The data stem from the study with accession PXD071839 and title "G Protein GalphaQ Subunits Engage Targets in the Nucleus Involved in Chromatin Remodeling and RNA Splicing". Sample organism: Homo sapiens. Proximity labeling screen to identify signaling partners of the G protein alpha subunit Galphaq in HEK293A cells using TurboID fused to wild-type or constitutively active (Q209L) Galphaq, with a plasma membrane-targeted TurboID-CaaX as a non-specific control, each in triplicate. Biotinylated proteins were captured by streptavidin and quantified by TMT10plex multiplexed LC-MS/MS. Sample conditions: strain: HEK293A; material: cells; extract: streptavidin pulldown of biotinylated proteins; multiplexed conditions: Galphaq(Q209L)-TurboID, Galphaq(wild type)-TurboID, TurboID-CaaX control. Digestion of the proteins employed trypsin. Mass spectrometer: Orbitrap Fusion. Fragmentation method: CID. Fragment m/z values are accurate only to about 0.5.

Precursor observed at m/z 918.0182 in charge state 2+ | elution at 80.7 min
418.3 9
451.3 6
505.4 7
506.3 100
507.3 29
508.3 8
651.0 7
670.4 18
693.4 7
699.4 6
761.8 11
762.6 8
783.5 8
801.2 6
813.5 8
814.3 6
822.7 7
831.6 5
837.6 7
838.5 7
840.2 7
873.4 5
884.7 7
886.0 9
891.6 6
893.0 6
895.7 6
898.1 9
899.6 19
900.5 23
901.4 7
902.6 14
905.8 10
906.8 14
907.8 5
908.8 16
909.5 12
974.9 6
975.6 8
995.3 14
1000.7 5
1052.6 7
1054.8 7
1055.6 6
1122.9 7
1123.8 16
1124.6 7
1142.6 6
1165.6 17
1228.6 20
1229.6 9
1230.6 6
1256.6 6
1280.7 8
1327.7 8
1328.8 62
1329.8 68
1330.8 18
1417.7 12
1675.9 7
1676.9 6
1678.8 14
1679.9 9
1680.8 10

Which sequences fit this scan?
[TMTpro]-LHDIETENQK[TMTpro]
Chance of being right: 0.99

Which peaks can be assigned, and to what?
- 451.3: y1
- 693.4: y3
- 822.7: y4
- 1052.6: y6
- 1165.6: y7
- 1280.7: y8
- 1417.7: y9
- 418.3: b1
- 670.4: b3
- 783.5: b4
- 1142.6: b7
- 1256.6: b8
- 1124.6: b7-H2O
- 1228.6: a8
- 908.8: precursor-H2O^2

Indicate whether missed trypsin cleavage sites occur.
Missed cleavages: none.

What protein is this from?
Homeobox protein cut-like 1 (CUX1, P39880), residues 108 to 117.